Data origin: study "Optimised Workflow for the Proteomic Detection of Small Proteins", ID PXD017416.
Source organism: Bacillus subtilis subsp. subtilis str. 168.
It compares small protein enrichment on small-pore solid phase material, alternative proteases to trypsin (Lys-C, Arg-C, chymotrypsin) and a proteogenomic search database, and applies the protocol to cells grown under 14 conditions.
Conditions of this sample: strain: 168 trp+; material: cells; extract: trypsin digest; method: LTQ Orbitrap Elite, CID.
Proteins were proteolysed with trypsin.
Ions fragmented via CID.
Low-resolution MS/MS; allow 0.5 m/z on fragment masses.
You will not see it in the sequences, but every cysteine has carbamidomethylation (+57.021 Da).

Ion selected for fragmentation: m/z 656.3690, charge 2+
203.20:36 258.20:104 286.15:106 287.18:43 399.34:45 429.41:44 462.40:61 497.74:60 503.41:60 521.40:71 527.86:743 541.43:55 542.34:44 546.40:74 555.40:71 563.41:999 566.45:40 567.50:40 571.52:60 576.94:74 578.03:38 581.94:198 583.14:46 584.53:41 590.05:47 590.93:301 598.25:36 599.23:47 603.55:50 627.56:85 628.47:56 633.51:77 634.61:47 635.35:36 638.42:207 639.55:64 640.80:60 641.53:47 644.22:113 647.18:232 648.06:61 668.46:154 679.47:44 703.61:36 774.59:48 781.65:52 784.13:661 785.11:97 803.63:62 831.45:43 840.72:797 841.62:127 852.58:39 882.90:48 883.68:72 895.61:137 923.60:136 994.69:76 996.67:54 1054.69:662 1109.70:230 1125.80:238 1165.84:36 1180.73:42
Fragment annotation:
203.20,y2
429.41,y4
566.45,y5
679.47,y6
1054.69,y9
527.86,y9^2+
1125.80,y10
563.41,y10^2+
258.20,b3
633.51,b6
883.68,b8
996.67,b9
1109.70,b10
1180.73,b11
590.93,b11^2+
581.94,b11-H2O^2+
Best candidate: SVAPYDLHILAL
Estimated confidence: 0.99
Monoisotopic mass: 1310.7234 Da | Intensity explained: 45% | Species: Bacillus subtilis | Peptide ends: one end was not made by the enzyme | Order not fixed by the main ion series: S1-V2, P4-D6